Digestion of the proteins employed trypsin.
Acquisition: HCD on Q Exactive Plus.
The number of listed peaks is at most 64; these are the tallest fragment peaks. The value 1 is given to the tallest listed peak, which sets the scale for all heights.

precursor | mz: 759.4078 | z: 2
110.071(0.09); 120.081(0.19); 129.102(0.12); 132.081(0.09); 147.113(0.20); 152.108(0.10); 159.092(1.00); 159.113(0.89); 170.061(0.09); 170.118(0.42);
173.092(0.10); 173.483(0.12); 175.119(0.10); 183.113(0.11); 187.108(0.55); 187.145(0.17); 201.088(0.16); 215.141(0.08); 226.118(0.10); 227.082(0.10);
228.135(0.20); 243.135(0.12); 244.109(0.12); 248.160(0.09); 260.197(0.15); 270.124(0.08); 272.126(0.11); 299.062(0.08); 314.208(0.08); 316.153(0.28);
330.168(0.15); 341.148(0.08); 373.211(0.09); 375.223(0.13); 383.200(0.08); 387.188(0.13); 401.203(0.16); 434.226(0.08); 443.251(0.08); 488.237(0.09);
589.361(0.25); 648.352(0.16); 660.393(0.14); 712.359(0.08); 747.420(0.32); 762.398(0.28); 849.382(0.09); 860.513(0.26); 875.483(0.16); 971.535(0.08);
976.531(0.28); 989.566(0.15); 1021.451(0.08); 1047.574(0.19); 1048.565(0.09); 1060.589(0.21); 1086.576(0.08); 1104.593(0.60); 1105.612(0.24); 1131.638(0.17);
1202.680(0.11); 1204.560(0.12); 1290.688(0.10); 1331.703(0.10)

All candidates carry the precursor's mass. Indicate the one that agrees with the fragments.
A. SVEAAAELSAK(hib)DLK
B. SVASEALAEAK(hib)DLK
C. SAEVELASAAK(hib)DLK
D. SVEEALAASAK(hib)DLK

Answer: A

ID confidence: 90%
Peaks accounted for:
m/z 159.113: a2
m/z 187.108: b2
m/z 747.420: y6
m/z 316.153: b3
m/z 860.513: y7
m/z 589.361: y4
m/z 1060.589: y9
m/z 147.113: y1
m/z 1131.638: y10
m/z 401.203: internal AK(hib)D
m/z 330.168: internal ELS
m/z 989.566: y8
m/z 260.197: y2
m/z 660.393: y5
m/z 375.223: y3
m/z 387.188: b4
m/z 129.102: y1-H2O
m/z 272.126: internal EAA
m/z 1202.680: y11
m/z 1331.703: y12
m/z 488.237: internal SAK(hib)D
m/z 373.211: internal SAK(hib)
m/z 971.535: y8-H2O
m/z 443.251: internal K(hib)DL